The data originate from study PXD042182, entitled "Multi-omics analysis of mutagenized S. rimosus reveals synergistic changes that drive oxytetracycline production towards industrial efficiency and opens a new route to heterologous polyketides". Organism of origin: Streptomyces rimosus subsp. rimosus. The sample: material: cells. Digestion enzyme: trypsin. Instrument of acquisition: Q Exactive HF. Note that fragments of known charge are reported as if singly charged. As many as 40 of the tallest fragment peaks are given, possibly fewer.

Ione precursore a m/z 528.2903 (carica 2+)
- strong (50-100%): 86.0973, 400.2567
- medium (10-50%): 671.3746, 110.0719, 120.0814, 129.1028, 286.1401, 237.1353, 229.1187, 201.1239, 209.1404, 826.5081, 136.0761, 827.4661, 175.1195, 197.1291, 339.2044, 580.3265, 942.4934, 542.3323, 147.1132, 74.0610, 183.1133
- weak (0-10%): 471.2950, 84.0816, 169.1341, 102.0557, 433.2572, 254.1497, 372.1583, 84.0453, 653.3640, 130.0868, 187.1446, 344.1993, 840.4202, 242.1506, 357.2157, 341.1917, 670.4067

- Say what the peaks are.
  147.1132 -> y1 +K, 400.2567 -> y4 +PGV, 471.2950 -> y5 +A, 542.3323 -> y6 +A, 671.3746 -> y7 +E, 827.4661 -> y9 +GV, 942.4934 -> y10 +D, 229.1187 -> b2 +LD, 286.1401 -> b3 +G, 129.1028 -> y1-H2O, 130.0868 -> y1-NH3, 653.3640 -> y7-H2O, 201.1239 -> a2, 254.1497 -> int PGV, 84.0453 -> imm. E-H2O, 84.0816 -> imm. K-NH3, 86.0973 -> imm. L/I, 102.0557 -> imm. E

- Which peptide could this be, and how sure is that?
  LDGVEAAPGVK
Probability correct: 99%
Competing matches: none in contention

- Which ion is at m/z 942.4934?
  m/z: 942.4934 | Ion: y10 | Description: the last 10 residues (DGVEAAPGVK), charge 1+

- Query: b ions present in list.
  b2 and b3.

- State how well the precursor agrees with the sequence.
  Theoretical m/z = 528.2902, thus error = +0.2 ppm.